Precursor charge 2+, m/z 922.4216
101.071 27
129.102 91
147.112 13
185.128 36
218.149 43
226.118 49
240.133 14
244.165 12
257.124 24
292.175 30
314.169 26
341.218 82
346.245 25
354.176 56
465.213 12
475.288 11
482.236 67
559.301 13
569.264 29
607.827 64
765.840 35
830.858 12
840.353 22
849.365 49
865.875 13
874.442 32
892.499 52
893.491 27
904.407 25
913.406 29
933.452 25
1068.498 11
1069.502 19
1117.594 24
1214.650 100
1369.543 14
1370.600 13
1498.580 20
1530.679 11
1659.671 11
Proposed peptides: {"IAEC[+57.0215]SSQLAEEEEKAK plus a sodium ion in place of a proton (+21.982 Da), site not determined": 0.90}
Organism: Mus musculus
Measured neutral mass: 1842.829 Da
Interpreted peaks:
101.071: imm Q
129.102: y1-H2O
147.112: y1
185.128: b2
218.149: y2
314.169: b3
346.245: y3
475.288: y4
765.840: y13 2+
840.353: b15-H2O 2+
849.365: b15 2+
865.875: y15 2+
913.406: p-H2O 2+
1068.498: y9
1369.543: b12
1498.580: b13
1530.679: y13

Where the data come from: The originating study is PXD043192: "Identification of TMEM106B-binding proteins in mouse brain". The sample was taken from Mus musculus. The study looks for proteins that bind the endolysosomal transmembrane protein TMEM106B in mouse brain. Brain lysates from wild-type and TMEM106B knockout mice were immunoprecipitated with an anti-TMEM106B antibody, and the co-precipitated proteins were identified by LC-MS/MS. Sample details: material: brain; extract: anti-TMEM106B immunoprecipitate. The digest was prepared with trypsin. Analysis was carried out on Q Exactive.